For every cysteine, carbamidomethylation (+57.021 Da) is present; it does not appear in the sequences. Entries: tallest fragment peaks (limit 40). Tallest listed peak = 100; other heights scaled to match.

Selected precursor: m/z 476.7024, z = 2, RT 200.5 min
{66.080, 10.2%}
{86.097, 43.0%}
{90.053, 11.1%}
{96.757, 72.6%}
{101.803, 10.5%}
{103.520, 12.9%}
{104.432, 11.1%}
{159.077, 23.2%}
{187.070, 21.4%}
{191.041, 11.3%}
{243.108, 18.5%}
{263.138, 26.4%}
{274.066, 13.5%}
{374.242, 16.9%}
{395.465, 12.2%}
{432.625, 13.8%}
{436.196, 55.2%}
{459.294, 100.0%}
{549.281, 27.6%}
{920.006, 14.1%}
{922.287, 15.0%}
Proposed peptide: ADGCLTCR
Confidence in the match: very likely
Modified residues: only the fixed ones
Molecular formula: C35H61N13O14S2
Theoretical neutral mass: 951.3902 Da
Explained intensity: 32%
Cleavages seen: 3 of 7
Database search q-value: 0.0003
From protein: Uncharacterized protein (TRIADDRAFT_21132, B3RNY6)
Peak labels:
m/z 86.097: L/I immonium
m/z 159.077: a2
m/z 187.070: b2
m/z 436.196: y3
m/z 549.281: y4

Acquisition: The sample comes from Trichoplax sp. H2. Conditions of this sample: material: whole animals. The protease here was trypsin. Acquisition details: instrument Q Exactive, fragmentation HCD.